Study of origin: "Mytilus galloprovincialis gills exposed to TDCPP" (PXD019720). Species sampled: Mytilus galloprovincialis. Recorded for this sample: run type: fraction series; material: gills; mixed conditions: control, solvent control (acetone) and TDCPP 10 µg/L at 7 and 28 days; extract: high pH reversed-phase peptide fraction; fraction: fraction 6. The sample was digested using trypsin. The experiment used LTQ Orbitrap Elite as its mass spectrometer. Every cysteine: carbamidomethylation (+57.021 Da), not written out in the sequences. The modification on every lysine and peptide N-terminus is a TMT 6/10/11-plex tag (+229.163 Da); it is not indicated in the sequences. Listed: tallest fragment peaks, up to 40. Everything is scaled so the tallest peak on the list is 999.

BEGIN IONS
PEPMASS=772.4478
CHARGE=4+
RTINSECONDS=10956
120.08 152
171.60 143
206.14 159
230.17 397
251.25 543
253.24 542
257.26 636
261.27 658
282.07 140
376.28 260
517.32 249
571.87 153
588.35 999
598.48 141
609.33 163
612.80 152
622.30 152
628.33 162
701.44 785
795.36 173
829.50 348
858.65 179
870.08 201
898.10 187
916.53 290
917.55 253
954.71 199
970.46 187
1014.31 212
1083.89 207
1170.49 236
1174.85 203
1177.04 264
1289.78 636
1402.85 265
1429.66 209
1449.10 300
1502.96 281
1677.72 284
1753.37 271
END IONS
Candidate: SISALQSQLQGDAGVIGKLEQEK
How sure: 90%
Chemical formula: C126[13C]12H235N32[15N]3O43
Precursor mass error: +0.9 ppm
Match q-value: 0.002
Protein: IF rod domain-containing protein (MGAL_10B045472, A0A8B6FYZ0)
Assignments: tag ion (230.17), y1 (376.28), b3 (517.32), b4 (588.35), b5 (701.44), b6 (829.50), b7 (916.53), y7 (1289.78)